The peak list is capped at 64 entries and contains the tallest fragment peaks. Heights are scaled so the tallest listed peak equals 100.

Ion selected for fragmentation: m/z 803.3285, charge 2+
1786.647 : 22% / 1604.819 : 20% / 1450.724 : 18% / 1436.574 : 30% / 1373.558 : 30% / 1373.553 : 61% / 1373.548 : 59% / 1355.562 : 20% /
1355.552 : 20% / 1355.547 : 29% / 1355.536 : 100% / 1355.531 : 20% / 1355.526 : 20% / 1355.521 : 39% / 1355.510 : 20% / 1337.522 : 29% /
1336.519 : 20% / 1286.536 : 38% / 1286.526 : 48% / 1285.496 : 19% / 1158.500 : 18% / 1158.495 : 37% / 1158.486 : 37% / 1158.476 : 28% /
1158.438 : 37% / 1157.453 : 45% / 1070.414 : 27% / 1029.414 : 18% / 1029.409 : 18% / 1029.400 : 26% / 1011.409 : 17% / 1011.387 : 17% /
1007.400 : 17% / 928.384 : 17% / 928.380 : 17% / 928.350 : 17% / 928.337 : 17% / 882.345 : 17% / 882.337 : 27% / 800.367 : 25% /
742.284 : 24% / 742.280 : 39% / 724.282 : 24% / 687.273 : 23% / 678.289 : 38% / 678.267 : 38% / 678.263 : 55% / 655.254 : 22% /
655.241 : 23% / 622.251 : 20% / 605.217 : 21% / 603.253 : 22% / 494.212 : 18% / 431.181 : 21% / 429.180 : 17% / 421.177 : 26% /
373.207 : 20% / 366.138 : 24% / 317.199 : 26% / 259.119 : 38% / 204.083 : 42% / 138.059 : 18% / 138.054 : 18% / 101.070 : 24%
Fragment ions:
ion	m/z
y6	678.289
b5	655.241
b6	742.280
b7	928.350
b8	1029.409
b9	1158.438
b10	1286.526
b11	1373.548
b11++	687.273
y4-NH3	431.181
b6-H2O	724.282
b8-H2O	1011.387
b11-H2O	1355.531
b11-H2O++	678.267
imm. Q	101.070
Putative peptide: TDWDHSWTEQSVD (confident)
Modified residues: none
Formula: C69H92N18O27
Calculated monoisotopic mass: 1604.6379 Da
Precursor error: +2.8 ppm
Intensity explained: 25%
Cleavages seen: 7 of 12
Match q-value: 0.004
Protein match: Cytokine receptor common subunit gamma (IL2RG, P31785)
Protein's organism: Homo sapiens
Neutral mass: 1604.642 Da
Order not shown by the fragments: T1-H5, V12-D13

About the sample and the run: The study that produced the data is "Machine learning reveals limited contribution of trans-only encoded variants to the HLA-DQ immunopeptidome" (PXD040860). Organism of origin: Homo sapiens. These are peptides measured without any protease digest. Data were collected on TripleTOF 5600.